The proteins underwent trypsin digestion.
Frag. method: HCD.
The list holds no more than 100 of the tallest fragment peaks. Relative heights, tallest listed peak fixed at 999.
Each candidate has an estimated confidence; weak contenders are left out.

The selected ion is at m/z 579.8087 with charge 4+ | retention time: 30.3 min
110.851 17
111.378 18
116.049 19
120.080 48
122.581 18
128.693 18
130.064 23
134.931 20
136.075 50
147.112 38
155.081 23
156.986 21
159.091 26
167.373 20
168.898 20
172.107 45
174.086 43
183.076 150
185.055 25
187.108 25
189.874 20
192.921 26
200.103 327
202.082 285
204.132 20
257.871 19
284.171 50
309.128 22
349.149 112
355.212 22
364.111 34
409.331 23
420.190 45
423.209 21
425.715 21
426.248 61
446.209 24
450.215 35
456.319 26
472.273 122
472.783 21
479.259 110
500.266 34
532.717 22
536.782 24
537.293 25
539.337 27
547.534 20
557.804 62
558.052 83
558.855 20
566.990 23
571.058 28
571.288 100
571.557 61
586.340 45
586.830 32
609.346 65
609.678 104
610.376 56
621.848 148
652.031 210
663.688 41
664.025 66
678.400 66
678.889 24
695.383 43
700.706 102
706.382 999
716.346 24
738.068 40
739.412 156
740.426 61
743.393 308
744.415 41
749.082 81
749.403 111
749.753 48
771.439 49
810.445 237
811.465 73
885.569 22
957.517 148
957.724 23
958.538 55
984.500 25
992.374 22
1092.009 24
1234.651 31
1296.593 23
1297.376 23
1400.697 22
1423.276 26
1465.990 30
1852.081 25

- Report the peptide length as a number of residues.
  19 residues long.

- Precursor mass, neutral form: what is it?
  A neutral mass of 2315.206 Da follows from (m/z − 1.00728) × 4.

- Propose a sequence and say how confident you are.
  - AQYQQRWLAIDANARREVK (confidence 0.90)

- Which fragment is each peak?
  Y immonium (136.075), y1 (147.112), W immonium (159.091), a2 (172.107), b2-NH3 (183.076), b2 (200.103), int(QYQ) (420.190), y8^2+ (472.273), y10^2+ (586.340), y15^3+ (609.346), y15^3+ isotope (609.678), y11^2+ (621.848), y16^3+ (652.031), y12^2+ (678.400), y17^3+ (706.382), y18^3+ (749.082), y13^2+ (771.439)